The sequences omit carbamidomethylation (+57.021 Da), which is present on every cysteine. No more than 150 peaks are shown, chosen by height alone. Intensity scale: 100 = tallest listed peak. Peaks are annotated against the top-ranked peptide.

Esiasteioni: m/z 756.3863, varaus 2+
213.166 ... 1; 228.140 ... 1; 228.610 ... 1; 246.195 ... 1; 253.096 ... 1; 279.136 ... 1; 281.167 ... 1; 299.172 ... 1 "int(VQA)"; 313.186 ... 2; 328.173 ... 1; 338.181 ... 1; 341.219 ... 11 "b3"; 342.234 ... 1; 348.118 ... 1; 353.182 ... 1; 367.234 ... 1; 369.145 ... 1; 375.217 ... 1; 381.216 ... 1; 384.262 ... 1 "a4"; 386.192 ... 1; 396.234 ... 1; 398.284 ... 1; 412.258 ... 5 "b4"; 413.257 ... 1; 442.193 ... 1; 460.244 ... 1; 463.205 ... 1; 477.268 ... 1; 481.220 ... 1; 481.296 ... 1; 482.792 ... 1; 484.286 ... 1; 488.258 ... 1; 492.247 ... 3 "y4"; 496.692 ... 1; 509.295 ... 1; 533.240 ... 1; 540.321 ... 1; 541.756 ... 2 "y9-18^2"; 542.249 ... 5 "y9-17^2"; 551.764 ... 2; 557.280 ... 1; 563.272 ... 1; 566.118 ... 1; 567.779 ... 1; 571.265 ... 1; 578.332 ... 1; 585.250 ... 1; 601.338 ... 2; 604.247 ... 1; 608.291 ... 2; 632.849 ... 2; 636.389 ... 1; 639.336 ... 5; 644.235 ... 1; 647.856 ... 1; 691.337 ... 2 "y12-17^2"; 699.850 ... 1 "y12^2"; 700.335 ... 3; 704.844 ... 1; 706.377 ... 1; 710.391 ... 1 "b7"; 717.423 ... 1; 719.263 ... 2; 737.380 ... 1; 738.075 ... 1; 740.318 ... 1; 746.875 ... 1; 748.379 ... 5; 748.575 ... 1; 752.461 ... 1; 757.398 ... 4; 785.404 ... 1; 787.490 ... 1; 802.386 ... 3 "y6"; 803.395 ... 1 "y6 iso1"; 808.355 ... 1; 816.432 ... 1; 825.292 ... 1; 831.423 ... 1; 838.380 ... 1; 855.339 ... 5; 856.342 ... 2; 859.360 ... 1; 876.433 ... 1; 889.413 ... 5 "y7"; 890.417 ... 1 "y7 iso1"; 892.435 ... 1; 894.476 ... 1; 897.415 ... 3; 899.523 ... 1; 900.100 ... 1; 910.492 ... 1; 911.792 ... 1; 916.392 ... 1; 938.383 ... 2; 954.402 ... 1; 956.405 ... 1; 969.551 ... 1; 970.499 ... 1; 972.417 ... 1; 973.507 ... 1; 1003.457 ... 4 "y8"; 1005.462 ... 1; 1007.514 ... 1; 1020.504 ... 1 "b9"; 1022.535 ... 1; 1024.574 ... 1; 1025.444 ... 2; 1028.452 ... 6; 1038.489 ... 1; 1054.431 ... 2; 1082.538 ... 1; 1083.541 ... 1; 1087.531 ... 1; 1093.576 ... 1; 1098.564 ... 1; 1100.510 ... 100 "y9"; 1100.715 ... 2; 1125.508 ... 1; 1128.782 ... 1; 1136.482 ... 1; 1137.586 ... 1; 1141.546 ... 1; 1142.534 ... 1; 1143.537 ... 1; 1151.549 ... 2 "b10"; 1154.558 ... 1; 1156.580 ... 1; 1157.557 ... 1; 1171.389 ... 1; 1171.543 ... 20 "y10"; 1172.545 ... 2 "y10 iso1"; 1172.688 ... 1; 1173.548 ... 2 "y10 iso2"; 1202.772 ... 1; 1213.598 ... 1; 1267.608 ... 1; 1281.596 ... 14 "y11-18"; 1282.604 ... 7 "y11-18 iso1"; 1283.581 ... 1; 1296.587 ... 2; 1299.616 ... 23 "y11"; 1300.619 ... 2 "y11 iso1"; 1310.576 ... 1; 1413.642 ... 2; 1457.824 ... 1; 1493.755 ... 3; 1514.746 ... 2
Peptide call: LVQAPNSYFMDVK
How sure: 99%
Elemental formula: C69H106N16O20S
Intensity explained: 61%
Backbone bonds with an ion: 9 of 12
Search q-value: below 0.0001
Neutral mass: 1510.758 Da
Residues the ladder does not order: Y8-F9, D11-K13
Looks chimeric with: EAVALMCEVQAYK (2+, m/z 756.37): y3 (381.216), y6 (737.380), y7 (897.415), y8 (1028.452), y9 (1141.546)

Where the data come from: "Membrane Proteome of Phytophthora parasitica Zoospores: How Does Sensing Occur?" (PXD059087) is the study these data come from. Sample organism: Phytophthora nicotianae. The sample: material: zoospore flagella membrane fraction; time: zoospore stage; medium: V8 liquid medium, then 2% water agar for 7 days, zoospores released in water; extract: membrane-enriched (Mem-PER), SDS-PAGE gel band in-gel tryptic digest. Digestion was done with trypsin. The data come from timsTOF Pro.